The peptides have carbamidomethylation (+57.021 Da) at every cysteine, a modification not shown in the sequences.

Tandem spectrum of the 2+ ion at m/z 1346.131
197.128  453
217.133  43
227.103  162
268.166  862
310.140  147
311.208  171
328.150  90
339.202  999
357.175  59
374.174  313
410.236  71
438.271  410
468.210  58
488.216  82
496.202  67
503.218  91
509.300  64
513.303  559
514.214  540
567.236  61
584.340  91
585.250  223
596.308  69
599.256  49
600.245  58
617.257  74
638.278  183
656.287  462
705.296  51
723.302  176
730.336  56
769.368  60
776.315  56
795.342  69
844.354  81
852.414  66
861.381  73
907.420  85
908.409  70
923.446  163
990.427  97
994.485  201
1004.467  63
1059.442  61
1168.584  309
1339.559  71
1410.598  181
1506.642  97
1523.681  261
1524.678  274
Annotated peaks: {"513.303": "y6", "584.340": "y7 +A", "1168.584": "y13", "374.174": "b3 +EML", "503.218": "b4 +E", "617.257": "b5 +N", "861.381": "b7 +PF", "990.427": "b8 +E", "1339.559": "b11 +SFD", "1410.598": "b12 +A", "1523.681": "b13 +L", "599.256": "b5-H2O", "844.354": "b7-NH3", "1059.442": "b9-H2O", "1506.642": "b13-NH3", "268.166": "int(APV)", "310.140": "int(PET-H2O)", "328.150": "int(PET)", "339.202": "int(AAPV)", "357.175": "int(LEN)", "438.271": "int(PVAAV)", "488.216": "int(MLEN)", "514.214": "int(PETAD)", "585.250": "int(PETADA)", "723.302": "int(PFESFD)", "1524.678": "b13 M+1"}
Best match: EMLENPFESFDALPETADAAPVAAVG
Confidence: 90%
Formula: C119H179N27O42S
Calculated monoisotopic mass: 2690.2422 Da
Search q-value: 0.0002
From protein: 2-oxo acid dehydrogenase acyltransferase catalytic domain protein (MXAN_3454, Q1D6S2)
Residues: 263-288
Species: Myxococcus xanthus
Precursor neutral mass: 2690.247 Da
Stretches of unproven order: E1-L3, P6-F7, S9-D11, P14-A19, P21-G26

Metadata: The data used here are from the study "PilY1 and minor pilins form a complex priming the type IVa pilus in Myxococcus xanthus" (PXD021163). The biological material was derived from Myxococcus xanthus DK 1622. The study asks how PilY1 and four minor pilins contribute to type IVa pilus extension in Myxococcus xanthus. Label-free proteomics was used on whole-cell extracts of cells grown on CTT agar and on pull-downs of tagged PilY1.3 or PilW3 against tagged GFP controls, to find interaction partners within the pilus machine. Sample conditions: strain: DK1622 derivative. Proteolysis was carried out with trypsin. The mass spectrometer was Q Exactive.